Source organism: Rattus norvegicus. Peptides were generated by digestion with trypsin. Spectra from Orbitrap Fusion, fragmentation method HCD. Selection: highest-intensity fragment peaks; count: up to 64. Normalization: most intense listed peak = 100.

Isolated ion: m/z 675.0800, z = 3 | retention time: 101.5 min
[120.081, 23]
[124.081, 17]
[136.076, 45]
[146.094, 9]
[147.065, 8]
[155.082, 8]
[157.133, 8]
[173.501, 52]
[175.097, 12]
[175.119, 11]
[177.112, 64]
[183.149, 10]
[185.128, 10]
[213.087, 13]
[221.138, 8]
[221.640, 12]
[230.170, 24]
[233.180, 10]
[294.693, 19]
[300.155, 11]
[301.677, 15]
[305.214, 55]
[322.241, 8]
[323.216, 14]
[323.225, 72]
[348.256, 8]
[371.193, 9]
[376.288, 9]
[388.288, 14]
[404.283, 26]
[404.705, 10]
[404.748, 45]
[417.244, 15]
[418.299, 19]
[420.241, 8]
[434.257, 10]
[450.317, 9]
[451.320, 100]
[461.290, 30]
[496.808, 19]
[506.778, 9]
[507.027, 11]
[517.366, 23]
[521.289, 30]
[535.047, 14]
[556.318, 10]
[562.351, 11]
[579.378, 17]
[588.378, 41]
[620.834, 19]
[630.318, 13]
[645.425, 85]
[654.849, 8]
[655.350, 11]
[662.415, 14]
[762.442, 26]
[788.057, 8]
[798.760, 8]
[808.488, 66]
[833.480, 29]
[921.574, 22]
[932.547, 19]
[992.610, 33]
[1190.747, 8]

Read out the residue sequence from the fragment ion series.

The precursor ion (m/z 675.0800, charge 3+) has a neutral mass of 2022.218 Da.

y-ion series, C-terminus onward, starting at 19.018 (water plus a proton):
y1 451.320: +432.302 = K(+304.21)
y2 588.378: +137.058 = H
y4 762.442: +174.064 = possibly S + S
y5 833.480: +71.038 = A
y6 932.547: +99.067 = V
End of the y ladder to MH+: 1090.68 = a stretch that the mass alone does not identify

b ions: N-terminus first, starting mass one proton (1.007):
b1 404.283: +403.276 = V with the terminal +304.21
b2 517.366: +113.083 = L/I
b3 645.425: +128.059 = Q
b4 808.488: +163.063 = Y
b5 921.574: +113.086 = L/I
b6 992.610: +71.036 = A
b8 1190.747: +198.137 = possibly V + V

From b 992.610, y 932.547 and the neutral mass: 99.08 = V

Together the steps give [+304.2071]-VLQYLAVVA[174.064 Da]HK[+304.2071], with each open stretch written as its mass. Any L could be I.

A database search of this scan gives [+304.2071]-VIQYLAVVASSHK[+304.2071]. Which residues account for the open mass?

174.064 Da is SS, whose residues add up to 174.064.
Calculated mass 2022.212 Da; observed 2022.218 Da.

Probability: 0.99
Identified fragments: 136.076: Y immonium | 157.133: int LA-28 | 185.128: int LA | 294.693: y2^2 | 305.214: cleaved tag | 376.288: a1 | 404.283: b1 | 417.244: y5^2 | 451.320: y1 | 517.366: b2 | 588.378: y2 | 645.425: b3 | 762.442: y4 | 808.488: b4 | 833.480: y5 | 921.574: b5 | 932.547: y6 | 992.610: b6 | 1190.747: b8